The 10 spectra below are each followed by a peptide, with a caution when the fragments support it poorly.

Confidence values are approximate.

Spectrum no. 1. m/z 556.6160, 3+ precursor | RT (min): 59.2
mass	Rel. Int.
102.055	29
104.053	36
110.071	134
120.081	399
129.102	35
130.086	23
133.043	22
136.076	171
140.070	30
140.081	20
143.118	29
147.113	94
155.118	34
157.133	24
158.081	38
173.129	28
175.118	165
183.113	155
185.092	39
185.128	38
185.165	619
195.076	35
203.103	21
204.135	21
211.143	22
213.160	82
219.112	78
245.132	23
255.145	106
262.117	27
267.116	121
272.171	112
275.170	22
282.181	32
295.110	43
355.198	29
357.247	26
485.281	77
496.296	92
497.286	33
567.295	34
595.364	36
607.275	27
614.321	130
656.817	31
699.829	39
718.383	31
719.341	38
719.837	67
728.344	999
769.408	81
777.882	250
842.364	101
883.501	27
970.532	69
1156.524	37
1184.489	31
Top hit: LVGSVNLFSDENVPR with a sodium ion in place of a proton (+21.982 Da); the site is not settled
Confidence: highly likely
Protein: Myb-binding protein 1A (MYBBP1A, Q9BQG0)
Peaks accounted for: 728.344 (y13++), 185.165 (a2+), 120.081 (F immonium), 777.882 (y14++), 175.118 (y1+), 614.321 (y5+), 272.171 (y2+), 255.145 (y2-NH3+), 213.160 (b2+), 485.281 (y4+), 719.837 (y13-NH3++), 699.829 (y12++), 719.341 (y13-H2O++), 102.055 (E immonium)

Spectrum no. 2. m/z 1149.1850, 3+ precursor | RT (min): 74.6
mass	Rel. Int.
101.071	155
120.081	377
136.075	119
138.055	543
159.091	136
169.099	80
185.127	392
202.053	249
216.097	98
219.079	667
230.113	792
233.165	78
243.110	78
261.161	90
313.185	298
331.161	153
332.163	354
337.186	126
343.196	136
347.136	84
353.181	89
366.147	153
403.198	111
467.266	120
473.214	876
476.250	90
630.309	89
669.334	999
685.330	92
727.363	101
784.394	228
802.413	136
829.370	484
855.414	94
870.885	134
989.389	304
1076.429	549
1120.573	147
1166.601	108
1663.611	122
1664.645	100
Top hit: AM[Oxidation]LAGATAVYSQFITQLTDENQSC[Carbamidomethyl]C[Carbamidomethyl]PVC[Carbamidomethyl]QR[Label:13C(6)15N(4)]
Confidence: highly likely
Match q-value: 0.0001; Protein: DNA repair protein RAD50 (RAD50, Q92878); Order not shown by the fragments: A1-M2, G5-V9, Y10-Q22, P26-V27
Peaks accounted for: 669.334 (y5+), 473.214 (y3+), 230.113 (TQ internal), 219.079 (b2+), 1076.429 (y8+), 829.370 (y6+), 185.127 (y1+), 120.081 (F immonium), 332.163 (b3+), 989.389 (y7+), 313.185 (y2+), 784.394 (b9-H2O+), 101.071 (Q immonium), 343.196 (ITQ internal), 802.413 (b9+), 136.075 (Y immonium), 403.198 (b4+), 216.097 (SQ internal), 685.330 (b8-H2O+), 476.250 (SQFI internal), 261.161 (FI internal), 243.110 (NQ internal), 233.165 (FI-CO internal)

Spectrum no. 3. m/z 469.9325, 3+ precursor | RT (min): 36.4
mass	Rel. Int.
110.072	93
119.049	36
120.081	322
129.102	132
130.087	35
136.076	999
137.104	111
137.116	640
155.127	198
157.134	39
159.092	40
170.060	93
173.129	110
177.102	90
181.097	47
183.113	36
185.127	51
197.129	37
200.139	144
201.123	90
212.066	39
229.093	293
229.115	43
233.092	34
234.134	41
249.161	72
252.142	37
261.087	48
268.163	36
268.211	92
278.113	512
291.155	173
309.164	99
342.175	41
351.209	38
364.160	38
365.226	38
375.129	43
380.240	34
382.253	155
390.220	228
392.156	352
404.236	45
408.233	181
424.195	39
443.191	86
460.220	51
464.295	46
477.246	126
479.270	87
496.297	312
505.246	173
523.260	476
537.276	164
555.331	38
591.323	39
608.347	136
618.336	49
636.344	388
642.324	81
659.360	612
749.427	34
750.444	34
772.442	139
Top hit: GDK[Label:13C(6)15N(2)]VDILYNNIK[Label:13C(6)15N(2)]
Confidence: almost certain
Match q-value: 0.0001; Protein: FACT complex subunit SPT16 (SUPT16H, Q9Y5B9); Order not shown by the fragments: G1-K3
Peaks accounted for: 136.076 (Y immonium), 137.116 (y1-H2O+), 659.360 (y5+), 278.113 (YN internal), 523.260 (b5+), 636.344 (b6+), 392.156 (YNN internal), 496.297 (y4+), 229.093 (NN internal), 390.220 (b4-H2O+), 155.127 (y1+), 408.233 (b4+), 505.246 (b5-H2O+), 291.155 (b3-H2O+), 382.253 (y3+), 772.442 (y6+), 608.347 (a6+), 309.164 (b3+), 268.211 (y2+), 479.270 (y4-NH3+), 618.336 (b6-H2O+), 464.295 (K[Label:13C(6)15N(2)]VDI internal), 342.175 (NNI internal), 365.226 (y3-NH3+), 351.209 (DK[Label:13C(6)15N(2)]V internal), 252.142 (DK[Label:13C(6)15N(2)] internal), 749.427 (b7+), 380.240 (a4+)

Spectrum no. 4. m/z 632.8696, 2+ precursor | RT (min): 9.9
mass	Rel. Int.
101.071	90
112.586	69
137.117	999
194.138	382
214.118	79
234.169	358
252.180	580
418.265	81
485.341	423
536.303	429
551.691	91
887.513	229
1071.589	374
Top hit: GK[Label:13C(6)15N(2)]PSSDTVPK[Label:13C(6)15N(2)]PK[Label:13C(6)15N(2)]
Confidence: highly likely
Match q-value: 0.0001; Protein: DNA topoisomerase 2-beta (TOP2B, Q02880); Order not shown by the fragments: G1-K2, P3-S4, S5-V8, P9-K10, P11-K12
Peaks accounted for: 137.117 (y1-H2O+), 252.180 (y2+), 536.303 (y10++), 485.341 (y4+), 194.138 (b2+), 1071.589 (y10+), 234.169 (y2-H2O+), 887.513 (y8+)

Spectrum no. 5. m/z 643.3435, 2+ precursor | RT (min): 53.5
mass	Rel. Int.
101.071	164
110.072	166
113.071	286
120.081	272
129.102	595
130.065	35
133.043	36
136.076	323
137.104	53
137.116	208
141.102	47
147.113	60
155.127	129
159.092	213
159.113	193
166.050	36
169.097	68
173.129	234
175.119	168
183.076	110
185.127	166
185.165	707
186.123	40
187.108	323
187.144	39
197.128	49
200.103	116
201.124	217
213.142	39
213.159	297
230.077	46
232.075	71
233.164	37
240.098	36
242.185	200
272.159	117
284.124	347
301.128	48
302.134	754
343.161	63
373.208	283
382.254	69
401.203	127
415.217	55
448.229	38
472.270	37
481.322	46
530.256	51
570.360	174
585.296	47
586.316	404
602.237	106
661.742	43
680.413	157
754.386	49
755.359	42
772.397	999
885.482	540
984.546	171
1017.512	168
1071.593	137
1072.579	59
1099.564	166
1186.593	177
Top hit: VSDVIWNSLSR[Label:13C(6)15N(4)]
Confidence: almost certain
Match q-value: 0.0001; Protein: Menin (MEN1, O00255); Order not shown by the fragments: S8-L9
Peaks accounted for: 772.397 (y6+), 302.134 (b3+), 185.165 (VI-CO internal), 885.482 (y7+), 586.316 (y5+), 284.124 (b3-H2O+), 187.108 (b2+), 213.159 (VI internal), 373.208 (a4+), 173.129 (SL-CO internal), 201.124 (SL internal), 159.092 (W immonium), 159.113 (a2+), 1186.593 (y10+), 984.546 (y8+), 1099.564 (y9+), 185.127 (y1+), 401.203 (b4+), 272.159 (y2+), 169.097 (b2-H2O+), 415.217 (SDVI internal), 754.386 (y6-H2O+), 301.128 (WN internal), 585.296 (y10-NH3++), 755.359 (y6-NH3+), 472.270 (y4+)

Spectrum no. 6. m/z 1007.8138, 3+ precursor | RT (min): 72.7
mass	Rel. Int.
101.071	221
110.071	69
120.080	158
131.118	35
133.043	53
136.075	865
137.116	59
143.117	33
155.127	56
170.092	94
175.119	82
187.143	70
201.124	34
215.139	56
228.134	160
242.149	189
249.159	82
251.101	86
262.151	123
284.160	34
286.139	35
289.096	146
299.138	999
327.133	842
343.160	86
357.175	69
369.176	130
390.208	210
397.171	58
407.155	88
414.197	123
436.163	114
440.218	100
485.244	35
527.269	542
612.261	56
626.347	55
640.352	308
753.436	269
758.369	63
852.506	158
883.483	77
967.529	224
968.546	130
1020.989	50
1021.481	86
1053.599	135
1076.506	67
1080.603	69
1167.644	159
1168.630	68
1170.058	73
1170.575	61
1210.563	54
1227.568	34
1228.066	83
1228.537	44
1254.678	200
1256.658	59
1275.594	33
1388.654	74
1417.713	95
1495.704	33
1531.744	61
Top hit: YYIQN[Deamidated]GIQSFM[Oxidation]QNYSSIDVLLHQSR
Confidence: more likely than not
Also possible: YYIQNGIQSFM[Oxidation]QN[Deamidated]YSSIDVLLHQSR - less likely
Protein: DNA-dependent protein kinase catalytic subunit (PRKDC, P78527)
Peaks accounted for (best match): 299.138 (a2+), 136.075 (Y immonium), 327.133 (b2+), 527.269 (y4+), 640.352 (y5+), 753.436 (y6+), 967.529 (y8+), 101.071 (Q immonium), 390.208 (y3+), 1254.678 (y11+), 242.149 (IQ internal), 1167.644 (y10+), 120.080 (F immonium), 852.506 (y7+), 414.197 (IQN[Deamidated]G internal), 262.151 (y2+), 440.218 (b3+), 251.101 (YS internal), 175.119 (y1+), 357.175 (IQN[Deamidated] internal), 110.071 (H immonium), 1076.506 (y18-NH3++), 1020.989 (y17++), 286.139 (N[Deamidated]GI internal), 201.124 (SI internal)

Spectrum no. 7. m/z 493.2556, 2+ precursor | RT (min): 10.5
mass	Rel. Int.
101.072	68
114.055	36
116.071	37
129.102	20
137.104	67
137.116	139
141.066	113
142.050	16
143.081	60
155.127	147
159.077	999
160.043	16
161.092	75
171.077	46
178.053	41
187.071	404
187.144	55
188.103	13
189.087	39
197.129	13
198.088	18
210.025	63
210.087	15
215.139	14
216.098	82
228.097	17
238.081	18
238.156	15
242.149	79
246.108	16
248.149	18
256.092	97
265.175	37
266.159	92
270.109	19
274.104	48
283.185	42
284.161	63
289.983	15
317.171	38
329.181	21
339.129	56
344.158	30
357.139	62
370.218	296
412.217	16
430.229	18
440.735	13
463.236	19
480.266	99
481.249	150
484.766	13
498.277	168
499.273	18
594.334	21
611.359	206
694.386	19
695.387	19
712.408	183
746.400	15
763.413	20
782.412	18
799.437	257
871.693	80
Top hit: DASTLQSQK[Label:13C(6)15N(2)]
Confidence: almost certain
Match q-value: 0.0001; Protein: High mobility group nucleosome-binding domain-containing protein 4 (HMGN4, O00479); Order not shown by the fragments: D1-A2
Peaks accounted for: 159.077 (a2+), 187.071 (b2+), 370.218 (y3+), 799.437 (y7+), 611.359 (y5+), 712.408 (y6+), 498.277 (y4+), 481.249 (y4-NH3+), 155.127 (y1+), 137.116 (y1-H2O+), 480.266 (y4-H2O+), 256.092 (b3-H2O+), 266.159 (y2-NH3+), 216.098 (QS internal), 242.149 (LQ internal), 161.092 (ST-CO internal), 101.072 (Q immonium), 357.139 (b4-H2O+), 187.144 (TL-CO internal), 274.104 (b3+), 171.077 (ST-H2O internal), 283.185 (y2+), 189.087 (ST internal), 265.175 (y2-H2O+), 344.158 (QSQ internal), 329.181 (LQS internal), 594.334 (y5-NH3+), 695.387 (y6-NH3+), 430.229 (STLQ internal), 198.088 (QS-H2O internal), 782.412 (y7-NH3+), 246.108 (a3+), 215.139 (TL internal), 197.129 (TL-H2O internal), 188.103 (QS-CO internal)

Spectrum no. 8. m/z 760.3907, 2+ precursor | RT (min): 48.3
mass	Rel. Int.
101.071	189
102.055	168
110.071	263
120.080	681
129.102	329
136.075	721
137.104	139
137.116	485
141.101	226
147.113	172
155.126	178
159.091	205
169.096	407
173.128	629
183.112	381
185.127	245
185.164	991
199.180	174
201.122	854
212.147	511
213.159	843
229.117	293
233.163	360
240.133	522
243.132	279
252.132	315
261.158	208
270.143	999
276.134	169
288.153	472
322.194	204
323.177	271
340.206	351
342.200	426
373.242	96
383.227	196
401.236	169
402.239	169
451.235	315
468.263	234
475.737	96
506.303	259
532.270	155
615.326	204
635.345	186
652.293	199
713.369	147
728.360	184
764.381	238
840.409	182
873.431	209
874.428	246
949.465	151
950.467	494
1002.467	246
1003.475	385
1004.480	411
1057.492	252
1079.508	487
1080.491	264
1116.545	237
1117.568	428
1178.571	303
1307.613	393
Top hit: LVEVEWEEHLAR[Label:13C(6)15N(4)]
Confidence: almost certain
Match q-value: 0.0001; Protein: Interferon-stimulated 20 kDa exonuclease-like 2 (ISG20L2, Q9H9L3); Order not shown by the fragments: L1-V2, H9-A11
Peaks accounted for: 185.164 (a2+), 213.159 (b2+), 950.467 (y7+), 1079.508 (y8+), 342.200 (b3+), 1307.613 (y10+), 1178.571 (y9+), 110.071 (H immonium), 506.303 (y4+), 185.127 (y1+), 764.381 (y6+), 159.091 (W immonium), 635.345 (y5+), 102.055 (E immonium), 475.737 (y7++)

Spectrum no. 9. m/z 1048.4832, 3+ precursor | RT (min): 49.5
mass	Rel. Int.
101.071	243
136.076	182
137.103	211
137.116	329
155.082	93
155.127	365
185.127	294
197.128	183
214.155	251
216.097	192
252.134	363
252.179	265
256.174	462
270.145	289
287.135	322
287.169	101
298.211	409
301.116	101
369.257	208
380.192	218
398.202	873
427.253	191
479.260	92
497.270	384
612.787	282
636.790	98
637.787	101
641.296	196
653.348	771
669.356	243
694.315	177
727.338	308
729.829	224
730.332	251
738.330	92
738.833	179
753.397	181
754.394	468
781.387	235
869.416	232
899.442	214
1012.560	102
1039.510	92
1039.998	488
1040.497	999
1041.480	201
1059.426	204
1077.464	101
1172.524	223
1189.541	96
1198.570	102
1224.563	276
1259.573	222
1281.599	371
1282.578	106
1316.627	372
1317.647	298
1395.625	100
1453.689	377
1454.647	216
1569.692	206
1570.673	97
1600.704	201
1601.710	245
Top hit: QIC[Carbamidomethyl]C[Carbamidomethyl]HTYLLTNAVSSNGPSGNDTPEELR[Label:13C(6)15N(4)]
Confidence: highly likely
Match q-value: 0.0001; Protein: Helicase-like transcription factor (HLTF, Q14527); Order not shown by the fragments: Q1-L9, T10-A12, P18-S19, G20-N21, P24-E25
Peaks accounted for: 1040.497 (y9+), 653.348 (y5+), 754.394 (y6+), 298.211 (y2+), 1281.599 (y12+), 287.135 (TNA internal), 185.127 (y1+), 612.787 (y11++), 1224.563 (y11+), 730.332 (b12-NH3++ isotope), 214.155 (a2+), 101.071 (a1+), 869.416 (y7+), 729.829 (b12-NH3++), 1172.524 (b9-NH3+), 1569.692 (y15+), 1059.426 (b8-NH3+), 641.296 (y12++), 427.253 (y3+), 136.076 (Y immonium), 694.315 (b11-NH3++), 1395.625 (y13+), 636.790 (b10-H2O++), 1189.541 (b9+), 738.330 (b12++)

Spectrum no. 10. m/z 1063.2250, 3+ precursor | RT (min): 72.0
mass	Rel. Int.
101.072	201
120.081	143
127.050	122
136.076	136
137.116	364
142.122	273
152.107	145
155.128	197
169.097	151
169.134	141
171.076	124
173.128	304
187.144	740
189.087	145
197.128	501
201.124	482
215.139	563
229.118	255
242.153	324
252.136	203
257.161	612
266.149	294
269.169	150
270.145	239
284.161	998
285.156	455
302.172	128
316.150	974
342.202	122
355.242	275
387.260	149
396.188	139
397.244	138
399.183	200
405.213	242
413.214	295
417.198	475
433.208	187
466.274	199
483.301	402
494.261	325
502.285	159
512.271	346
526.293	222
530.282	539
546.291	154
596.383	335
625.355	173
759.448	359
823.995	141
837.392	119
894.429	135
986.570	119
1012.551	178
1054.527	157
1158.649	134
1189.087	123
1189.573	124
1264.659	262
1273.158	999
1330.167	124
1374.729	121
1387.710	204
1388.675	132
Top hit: LTSLDIPATYLTGDK[Label:13C(6)15N(2)]TDSEATNIYLQLSK[Label:13C(6)15N(2)]
Confidence: highly likely
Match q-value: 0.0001; Protein: RecQ-like DNA helicase BLM (BLM, P54132); Order not shown by the fragments: L1-T2, L4-D5, P7-A8, T9-D17, S18-E19, A20-T21, N22-I23, L27-S28
Peaks accounted for: 1273.158 (y23++), 284.161 (b3-H2O+), 316.150 (SLD internal), 187.144 (a2+), 215.139 (b2+), 530.282 (b5+), 197.128 (b2-H2O+), 201.124 (SL internal), 417.198 (TSLD internal), 483.301 (y4+), 137.116 (y1-H2O+), 759.448 (y6+), 512.271 (b5-H2O+), 596.383 (y5+), 242.153 (y4++), 173.128 (SL-CO internal), 355.242 (y3+), 1264.659 (y23-NH3++), 229.118 (LD internal), 405.213 (YLQ internal), 270.145 (PAT internal), 252.136 (PAT-H2O internal), 101.072 (Q immonium), 466.274 (y4-NH3+), 155.128 (y1+), 433.208 (PATY internal), 625.355 (b6-H2O+), 502.285 (a5+), 546.291 (PATYL internal), 169.097 (PA internal), 189.087 (TS internal), 397.244 (b4-H2O+), 136.076 (Y immonium), 1158.649 (y10+), 302.172 (b3+), 171.076 (TS-H2O internal), 1189.087 (y21++), 342.202 (LDI internal), 1374.729 (y12+), 986.570 (y8+)

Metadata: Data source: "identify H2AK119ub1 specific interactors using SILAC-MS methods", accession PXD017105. Sample species: Homo sapiens. Conditions of this sample: strain: HEK293T; material: nuclear extract pull-down; extract: mononucleosome pull-down, in-gel digest; bait: H2AK119ub1 mononucleosome and unmodified H2A mononucleosome mixed. Peptides were produced with trypsin as the protease. For these measurements the instrument was Q Exactive and fragmentation was done by HCD.